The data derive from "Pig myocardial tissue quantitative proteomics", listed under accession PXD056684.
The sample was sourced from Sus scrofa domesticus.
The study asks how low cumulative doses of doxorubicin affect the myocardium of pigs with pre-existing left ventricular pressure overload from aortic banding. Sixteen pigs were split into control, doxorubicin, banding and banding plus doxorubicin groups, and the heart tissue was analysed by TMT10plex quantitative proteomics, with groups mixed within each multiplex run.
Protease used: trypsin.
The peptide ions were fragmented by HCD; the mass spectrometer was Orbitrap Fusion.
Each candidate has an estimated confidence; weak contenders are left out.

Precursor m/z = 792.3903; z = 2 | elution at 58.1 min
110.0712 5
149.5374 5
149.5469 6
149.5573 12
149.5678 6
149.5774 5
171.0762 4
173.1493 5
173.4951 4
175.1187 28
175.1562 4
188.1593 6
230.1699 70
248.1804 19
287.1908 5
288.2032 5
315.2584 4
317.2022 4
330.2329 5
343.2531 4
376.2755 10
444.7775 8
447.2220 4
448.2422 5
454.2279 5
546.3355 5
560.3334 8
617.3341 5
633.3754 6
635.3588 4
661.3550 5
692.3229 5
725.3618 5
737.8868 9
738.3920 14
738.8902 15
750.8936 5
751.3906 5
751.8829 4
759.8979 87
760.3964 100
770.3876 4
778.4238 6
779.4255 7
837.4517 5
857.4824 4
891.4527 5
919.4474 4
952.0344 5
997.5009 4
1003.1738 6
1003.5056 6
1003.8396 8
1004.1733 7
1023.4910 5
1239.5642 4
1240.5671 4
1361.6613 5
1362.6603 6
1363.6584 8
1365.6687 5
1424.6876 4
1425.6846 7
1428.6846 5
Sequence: [TMT6plex]-GC[Carbamidomethyl]TDNM[Oxidation]TLTVAR, probability 90%
Molecular formula: C60[13C]4H111N18[15N]O23S2
Calculated monoisotopic mass: 1582.7646 Da
Error: +0.9 ppm
Backbone bonds with an ion: 4 of 11
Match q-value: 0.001
Measured neutral mass: 1582.766 Da
Stretches of unproven order: T3-T9, V10-A11
Fragment annotation:
175.1187  y1+
287.1908  b1+
447.2220  b2+
1239.5642  b9+
857.4824  y8-CH4SO+
230.1699  whole tag
1240.5671  b9+ 13C